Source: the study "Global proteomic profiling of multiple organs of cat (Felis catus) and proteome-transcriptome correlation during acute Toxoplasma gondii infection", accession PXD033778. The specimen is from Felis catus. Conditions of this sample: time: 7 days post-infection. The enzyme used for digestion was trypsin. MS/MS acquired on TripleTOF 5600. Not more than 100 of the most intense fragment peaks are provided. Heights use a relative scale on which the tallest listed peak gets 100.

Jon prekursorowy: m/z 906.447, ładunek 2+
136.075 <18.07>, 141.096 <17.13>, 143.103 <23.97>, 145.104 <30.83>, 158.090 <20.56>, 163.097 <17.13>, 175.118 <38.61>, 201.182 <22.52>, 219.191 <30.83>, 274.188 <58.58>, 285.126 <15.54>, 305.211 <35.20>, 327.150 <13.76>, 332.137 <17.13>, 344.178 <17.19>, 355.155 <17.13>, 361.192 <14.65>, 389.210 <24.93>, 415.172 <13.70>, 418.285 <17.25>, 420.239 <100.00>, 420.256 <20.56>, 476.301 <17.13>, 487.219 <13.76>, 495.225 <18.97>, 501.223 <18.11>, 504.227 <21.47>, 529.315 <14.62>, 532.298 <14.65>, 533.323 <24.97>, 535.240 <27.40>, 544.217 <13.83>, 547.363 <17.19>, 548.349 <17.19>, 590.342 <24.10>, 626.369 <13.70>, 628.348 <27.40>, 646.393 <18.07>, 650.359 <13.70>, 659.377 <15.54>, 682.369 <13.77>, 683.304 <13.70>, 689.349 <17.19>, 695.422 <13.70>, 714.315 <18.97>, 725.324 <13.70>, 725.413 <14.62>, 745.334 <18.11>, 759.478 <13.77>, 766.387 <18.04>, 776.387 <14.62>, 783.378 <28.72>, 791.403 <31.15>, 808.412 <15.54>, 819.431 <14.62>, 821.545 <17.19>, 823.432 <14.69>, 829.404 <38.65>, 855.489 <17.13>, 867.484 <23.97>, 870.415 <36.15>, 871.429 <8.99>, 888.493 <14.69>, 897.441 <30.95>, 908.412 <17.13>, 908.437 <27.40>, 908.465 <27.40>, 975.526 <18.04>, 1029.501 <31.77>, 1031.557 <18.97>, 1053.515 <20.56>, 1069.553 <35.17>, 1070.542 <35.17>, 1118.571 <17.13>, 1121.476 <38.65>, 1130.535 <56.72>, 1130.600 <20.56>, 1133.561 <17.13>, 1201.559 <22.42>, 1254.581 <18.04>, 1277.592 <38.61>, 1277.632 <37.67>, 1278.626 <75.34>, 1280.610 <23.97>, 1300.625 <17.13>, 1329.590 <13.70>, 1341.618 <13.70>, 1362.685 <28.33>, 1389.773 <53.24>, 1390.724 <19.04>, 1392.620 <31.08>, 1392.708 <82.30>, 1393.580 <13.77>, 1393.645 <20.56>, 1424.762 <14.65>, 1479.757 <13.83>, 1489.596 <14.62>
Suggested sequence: [iTRAQ8plex]-DDFTSLSMVSYSR
Estimated confidence: 99%
Not ruled out: none found
Modifications: an iTRAQ 8-plex tag on the N-terminus; Backbone bonds with an ion: 10 of 12; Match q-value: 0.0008; Order taken from the database: S10-S12
Peak labels: 136.075 is imm(Y), 158.090 is y1-NH3, 175.118 is y1, 305.211 is tag ion, 420.239 is b1, 495.225 is y4-NH3, 725.324 is y6-NH3, 783.378 is b4, 829.404 is y7, 870.415 is b5, 897.441 is parent-H2O++, 1029.501 is y9, 1070.542 is b7, 1130.535 is y10, 1201.559 is b8, 1277.632 is y11, 1300.625 is b9, 1392.620 is y12